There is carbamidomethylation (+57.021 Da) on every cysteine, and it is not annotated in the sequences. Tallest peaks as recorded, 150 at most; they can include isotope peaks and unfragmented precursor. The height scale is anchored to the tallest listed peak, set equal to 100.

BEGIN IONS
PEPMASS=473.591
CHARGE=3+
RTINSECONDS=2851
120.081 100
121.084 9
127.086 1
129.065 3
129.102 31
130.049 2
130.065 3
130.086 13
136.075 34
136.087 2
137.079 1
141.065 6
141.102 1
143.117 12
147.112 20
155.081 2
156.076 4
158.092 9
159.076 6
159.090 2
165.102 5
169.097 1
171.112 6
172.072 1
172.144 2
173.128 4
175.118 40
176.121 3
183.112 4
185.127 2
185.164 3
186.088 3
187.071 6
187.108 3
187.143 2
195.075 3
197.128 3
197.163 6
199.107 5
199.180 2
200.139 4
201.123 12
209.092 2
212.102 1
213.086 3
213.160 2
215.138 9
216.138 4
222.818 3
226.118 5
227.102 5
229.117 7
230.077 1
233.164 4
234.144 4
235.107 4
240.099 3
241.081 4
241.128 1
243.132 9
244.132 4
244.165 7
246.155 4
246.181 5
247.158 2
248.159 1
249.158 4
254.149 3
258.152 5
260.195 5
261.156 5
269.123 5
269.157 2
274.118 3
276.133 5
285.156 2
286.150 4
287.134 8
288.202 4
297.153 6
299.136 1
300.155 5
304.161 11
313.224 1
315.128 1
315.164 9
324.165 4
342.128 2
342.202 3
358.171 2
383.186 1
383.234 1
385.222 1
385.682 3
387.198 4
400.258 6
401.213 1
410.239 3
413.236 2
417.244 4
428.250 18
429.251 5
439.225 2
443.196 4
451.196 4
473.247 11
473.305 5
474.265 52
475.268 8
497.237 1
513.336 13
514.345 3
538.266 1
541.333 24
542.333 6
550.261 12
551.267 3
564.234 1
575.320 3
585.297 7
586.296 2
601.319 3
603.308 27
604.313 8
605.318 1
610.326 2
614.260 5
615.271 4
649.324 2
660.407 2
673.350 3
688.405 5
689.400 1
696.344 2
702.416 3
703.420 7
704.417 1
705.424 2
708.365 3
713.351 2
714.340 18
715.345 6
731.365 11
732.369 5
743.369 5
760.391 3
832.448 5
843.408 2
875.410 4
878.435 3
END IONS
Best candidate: KADIIFQEGIER, 99%
PTMs: none
Monoisotopic mass: 1417.7565 Da
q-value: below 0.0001
From protein: Mitotic checkpoint serine/threonine-protein kinase BUB1 beta (Bub1b, Q9Z1S0)
Protein positions: 164-175
Species: Mus musculus
Observed mass: 1417.751 Da
Peak assignments: {"120.081": "immonium F", "121.084": "immonium F M+1", "143.117": "GI-CO internal", "158.092": "y1-NH3", "159.076": "AD-CO internal", "171.112": "GI internal", "172.144": "a2", "175.118": "y1", "176.121": "y1 M+1", "183.112": "b2-NH3", "187.071": "AD internal", "200.139": "b2", "201.123": "DI-CO internal", "215.138": "IE-CO internal", "229.117": "DI internal", "243.132": "IE internal", "276.133": "FQ internal", "286.150": "y2-H2O", "287.134": "y2-NH3", "297.153": "b3-H2O", "300.155": "ADI internal", "304.161": "y2", "315.128": "QEG internal", "315.164": "b3", "342.202": "DII internal", "410.239": "b4-H2O", "413.236": "ADII internal", "417.244": "y3", "428.250": "b4", "429.251": "b4 M+1", "513.336": "a5", "541.333": "b5", "542.333": "b5 M+1", "585.297": "y5-H2O", "586.296": "y5-H2O M+1", "601.319": "y10-H2O(2+)", "603.308": "y5", "604.313": "y5 M+1", "605.318": "y5 M+2", "660.407": "a6", "688.405": "b6", "713.351": "y6-H2O", "714.340": "y6-NH3", "715.345": "y6-NH3 M+1", "731.365": "y6", "732.369": "y6 M+1", "878.435": "y7"}

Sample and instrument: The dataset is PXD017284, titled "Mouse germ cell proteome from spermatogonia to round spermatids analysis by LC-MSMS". Biological source: Mus musculus. Conditions of this sample: material: male germ cells; fraction: fraction 1. For digestion, trypsin was used. Acquired on Q Exactive HF with HCD.